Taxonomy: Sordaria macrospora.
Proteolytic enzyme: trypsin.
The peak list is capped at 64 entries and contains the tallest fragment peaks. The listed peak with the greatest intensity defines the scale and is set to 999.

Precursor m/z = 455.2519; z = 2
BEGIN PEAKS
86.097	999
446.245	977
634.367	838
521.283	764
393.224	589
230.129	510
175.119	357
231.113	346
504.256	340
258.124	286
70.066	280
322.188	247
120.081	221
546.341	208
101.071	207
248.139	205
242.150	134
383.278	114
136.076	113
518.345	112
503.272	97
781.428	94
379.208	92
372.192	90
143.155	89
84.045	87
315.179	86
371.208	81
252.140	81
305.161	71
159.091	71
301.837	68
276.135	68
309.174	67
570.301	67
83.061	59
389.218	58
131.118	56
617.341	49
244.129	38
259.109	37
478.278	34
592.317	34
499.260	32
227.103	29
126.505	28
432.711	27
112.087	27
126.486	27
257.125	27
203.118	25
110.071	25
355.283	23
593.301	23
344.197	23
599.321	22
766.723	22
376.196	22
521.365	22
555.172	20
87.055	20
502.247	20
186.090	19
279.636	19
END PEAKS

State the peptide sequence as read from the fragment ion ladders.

Neutral precursor mass: 908.489 Da, from m/z 455.2519 at charge 2+.

Series: y; read from: C-terminus; start: water plus a proton (19.018):
y1 175.119: +156.101 = R
y2 322.188: +147.069 = F
y3 393.224: +71.036 = A
y4 521.283: +128.059 = Q
y5 634.367: +113.084 = L/I
y6 781.428: +147.061 = F
Difference between MH+ and the last y ion: 128.07 = Q

b ladder from the N-terminus, baseline proton = 1.007:
b2 276.135: +275.128 = possibly F + Q, or K + M(+15.99) (order not shown)
b3 389.218: +113.083 = L/I

matched_peptide = QFLQAFR; calculated_mass = 908.487 Da. Telling L from I takes more than these masses.

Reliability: almost certain
Fragment assignments:
y1+: 175.119
y2+: 322.188
y3+: 393.224
y4+: 521.283
y5+: 634.367
y6+: 781.428
b2+: 276.135
b3+: 389.218
y2-NH3+: 305.161
y3-NH3+: 376.196
y4-H2O+: 503.272
y4-NH3+: 504.256
y5-NH3+: 617.341
y5-NH3++: 309.174
b2-H2O+: 258.124
b2-NH3+: 259.109
b3-H2O+: 371.208
b3-NH3+: 372.192
b5-H2O+: 570.301
a1+: 101.071
a2+: 248.139
p-H2O++: 446.245
internal LQ: 242.150
imm Q-NH3: 84.045
imm L/I: 86.097
imm R-NH3: 112.087
imm F: 120.081
Looks chimeric with: RLLYPENVGFR (3+), giving y3+ 379.208, b3+ 383.278, y4+ 478.278, b4+ 546.341, y5+ 592.317